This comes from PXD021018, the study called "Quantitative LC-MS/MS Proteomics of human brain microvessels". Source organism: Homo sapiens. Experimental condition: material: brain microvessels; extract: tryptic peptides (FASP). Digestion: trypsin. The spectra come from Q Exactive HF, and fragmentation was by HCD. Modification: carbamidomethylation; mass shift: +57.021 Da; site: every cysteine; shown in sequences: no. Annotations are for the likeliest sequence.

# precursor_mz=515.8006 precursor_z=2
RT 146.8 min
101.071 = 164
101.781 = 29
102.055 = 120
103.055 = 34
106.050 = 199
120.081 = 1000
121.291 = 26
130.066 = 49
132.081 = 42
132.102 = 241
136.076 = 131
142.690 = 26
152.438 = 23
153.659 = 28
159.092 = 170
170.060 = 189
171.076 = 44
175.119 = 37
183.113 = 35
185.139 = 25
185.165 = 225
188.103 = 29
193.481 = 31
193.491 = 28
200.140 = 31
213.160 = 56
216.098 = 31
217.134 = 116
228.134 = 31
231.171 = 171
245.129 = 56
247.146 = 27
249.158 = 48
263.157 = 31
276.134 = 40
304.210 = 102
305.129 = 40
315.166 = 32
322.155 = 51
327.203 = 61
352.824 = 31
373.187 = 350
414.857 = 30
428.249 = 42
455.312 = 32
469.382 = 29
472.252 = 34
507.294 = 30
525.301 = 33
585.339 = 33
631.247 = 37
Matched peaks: 132.102 -> y1 | 231.171 -> y2 | 213.160 -> b2 | 327.203 -> b3 | 428.249 -> b4 | 525.301 -> b5 | 185.165 -> a2 | 507.294 -> precursor-NH3++ | 188.103 -> NT-CO internal | 200.140 -> QV-CO internal | 216.098 -> NT internal | 217.134 -> PF-CO internal | 228.134 -> QV internal | 245.129 -> PF internal | 276.134 -> FQ internal | 315.166 -> VNT internal | 373.187 -> PFQ internal | 472.252 -> PFQV internal | 101.071 -> immonium Q | 120.081 -> immonium F
Candidates, best first:
#1 IVNTPFQVL (firm, 99%)
Mods: none | Molecular formula: C49H79N11O13 | Calculated monoisotopic mass: 1029.5859 Da | Precursor error: +0.7 ppm | Cleavages seen: 6 of 8 | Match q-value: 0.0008 | From protein: Transmembrane 9 superfamily member 4 (TM9SF4, Q92544) | Residues: 85-93 | Measured neutral mass: 1029.587 Da | Termini: one end was not made by the enzyme | Stretches of unproven order: I1-V2, F6-Q7